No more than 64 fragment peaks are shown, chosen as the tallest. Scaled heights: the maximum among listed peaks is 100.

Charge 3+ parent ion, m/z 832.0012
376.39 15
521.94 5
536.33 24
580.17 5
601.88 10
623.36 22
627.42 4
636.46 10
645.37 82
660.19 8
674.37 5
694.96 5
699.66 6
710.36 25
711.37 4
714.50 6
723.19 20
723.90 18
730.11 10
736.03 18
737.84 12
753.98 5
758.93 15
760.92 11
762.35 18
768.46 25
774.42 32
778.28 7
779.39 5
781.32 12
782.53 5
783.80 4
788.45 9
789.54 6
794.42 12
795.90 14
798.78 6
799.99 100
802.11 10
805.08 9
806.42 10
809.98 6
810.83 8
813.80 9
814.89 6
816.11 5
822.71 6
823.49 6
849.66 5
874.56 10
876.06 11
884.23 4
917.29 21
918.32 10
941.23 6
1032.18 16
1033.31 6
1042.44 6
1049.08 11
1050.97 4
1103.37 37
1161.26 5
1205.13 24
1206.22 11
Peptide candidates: {"[+42.0106]-MDPNC[+57.0215]SC[+57.0215]AAGVSC[+57.0215]TC[+57.0215]ASSC[+57.0215]K[+229.1629]": 0.99}
Mods: acetylation on the N-terminus, carbamidomethylation on C5, carbamidomethylation on C7, carbamidomethylation on C13, carbamidomethylation on C15, carbamidomethylation on C19 and a TMT 6/10/11-plex tag on K20; Elemental formula: C91[13C]4H157N28[15N]O37S6; Theoretical neutral mass: 2492.9724 Da; Precursor mass error: +3.8 ppm; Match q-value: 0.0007; From protein: Isoform 2 of Metallothionein-1G (MT1G, P13640-2); Organism: Homo sapiens; Observed mass: 2492.982 Da; Residues the ladder does not order: P3-C5
What each peak is:
  645.37 y9++
  1103.37 y18++
  710.36 y4+
  768.46 b14-H2O++
  536.33 y2+
  623.36 y3+
  723.19 y11++
  376.39 y1+
  758.93 y12++
  781.32 y5+
  794.42 y13++
  730.11 b6-NH3+
  874.56 y14++
  601.88 y8++
  660.19 b5+
  941.23 y6+
  1042.44 y7+
  1161.26 y19++
  694.96 y10++
  521.94 y7++
  711.37 y4+ M+1
  1050.97 b19-H2O++

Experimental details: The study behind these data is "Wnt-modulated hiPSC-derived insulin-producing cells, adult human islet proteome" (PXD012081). This one is from Homo sapiens. Digestion enzyme: trypsin. Recorded with CID fragmentation (instrument: Orbitrap Fusion). Fragment tolerance: 0.5 m/z.